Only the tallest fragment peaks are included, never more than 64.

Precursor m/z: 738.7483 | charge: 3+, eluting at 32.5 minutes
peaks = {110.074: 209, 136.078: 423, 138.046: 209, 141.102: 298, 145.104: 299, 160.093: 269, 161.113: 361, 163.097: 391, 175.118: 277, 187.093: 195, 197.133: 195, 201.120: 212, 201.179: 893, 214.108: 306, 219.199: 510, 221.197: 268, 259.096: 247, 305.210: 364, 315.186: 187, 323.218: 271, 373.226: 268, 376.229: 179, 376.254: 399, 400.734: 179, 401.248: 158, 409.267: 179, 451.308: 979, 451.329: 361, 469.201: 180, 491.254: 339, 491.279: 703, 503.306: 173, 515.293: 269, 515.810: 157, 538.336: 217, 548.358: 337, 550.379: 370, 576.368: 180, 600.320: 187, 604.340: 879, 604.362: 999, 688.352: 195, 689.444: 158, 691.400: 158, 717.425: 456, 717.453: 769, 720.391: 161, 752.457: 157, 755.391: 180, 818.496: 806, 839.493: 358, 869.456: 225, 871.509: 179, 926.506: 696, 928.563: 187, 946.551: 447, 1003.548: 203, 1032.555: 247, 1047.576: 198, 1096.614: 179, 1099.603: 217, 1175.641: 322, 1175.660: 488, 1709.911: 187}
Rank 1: (itraq8)-ADLLTQTAGLSSSDVK(itraq8)
P(correct): 0.99
Calculated monoisotopic mass: 2213.2365 Da; Matched intensity: 31%; Precursor neutral mass: 2213.223 Da
Assigned peaks:
mz,ion
604.362,b(3)
818.496,b(5)
717.453,b(4)
491.279,b(2)
926.506,y(6)
1175.660,b(9)
946.551,b(6)
376.254,b(1)
550.379,y(2)
839.493,y(5)
576.368,a(3)
1096.614,y(8)
752.457,y(4)

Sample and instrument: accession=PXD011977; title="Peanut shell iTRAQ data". The sample derives from Arachis hypogaea. Conditions of this sample: run type: fraction series; material: shell; extract: high-pH reversed-phase peptide fraction; itraq channels: mixed treatment conditions. The enzyme used for digestion was trypsin. Instrument: TripleTOF 5600.